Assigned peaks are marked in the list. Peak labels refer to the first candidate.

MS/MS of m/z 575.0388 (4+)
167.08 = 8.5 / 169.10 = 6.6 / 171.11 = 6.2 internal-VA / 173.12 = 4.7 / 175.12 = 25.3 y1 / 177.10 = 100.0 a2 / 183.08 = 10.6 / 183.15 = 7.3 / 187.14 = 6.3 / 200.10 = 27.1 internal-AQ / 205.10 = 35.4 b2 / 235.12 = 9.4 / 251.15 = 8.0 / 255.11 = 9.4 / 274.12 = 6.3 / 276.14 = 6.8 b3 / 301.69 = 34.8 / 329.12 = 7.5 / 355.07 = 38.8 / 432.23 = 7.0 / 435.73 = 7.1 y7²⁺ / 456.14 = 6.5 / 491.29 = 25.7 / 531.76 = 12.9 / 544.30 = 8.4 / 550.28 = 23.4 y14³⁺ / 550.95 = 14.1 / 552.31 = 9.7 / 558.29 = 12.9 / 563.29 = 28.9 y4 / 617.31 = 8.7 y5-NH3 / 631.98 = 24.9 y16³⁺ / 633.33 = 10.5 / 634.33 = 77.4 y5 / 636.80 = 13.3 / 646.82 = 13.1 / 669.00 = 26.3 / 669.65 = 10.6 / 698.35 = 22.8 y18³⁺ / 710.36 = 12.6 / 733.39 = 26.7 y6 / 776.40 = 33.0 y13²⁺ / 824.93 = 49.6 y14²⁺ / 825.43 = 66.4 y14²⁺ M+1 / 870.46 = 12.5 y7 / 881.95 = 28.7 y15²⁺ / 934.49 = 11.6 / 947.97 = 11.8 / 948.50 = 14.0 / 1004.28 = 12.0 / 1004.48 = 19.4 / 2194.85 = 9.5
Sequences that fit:
1) GFAQMNPPIREADHVAGIW[Dioxidation]R, 0.85
PTMs: dioxidation on W19
Elemental formula: C101H153N31O29S
Theoretical neutral mass: 2296.1171 Da
Error: +3.9 ppm
Intensity explained: 59%
Backbone bonds with an ion: 11 of 19
Source protein: Dihydroorotase (CCNA_00392, A0A0H3C5S1)
Residues whose order the peaks leave open: G1-F2, P8-D13, G17-W19

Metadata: The biological material was derived from Caulobacter vibrioides NA1000. Conditions of this sample: strain: NA1000; material: cells; genotype: wild type; time: exponential phase; medium: PYE; extract: SCX fraction, IMAC phosphopeptide enrichment. The digesting enzyme was trypsin. Setup: Q Exactive, HCD.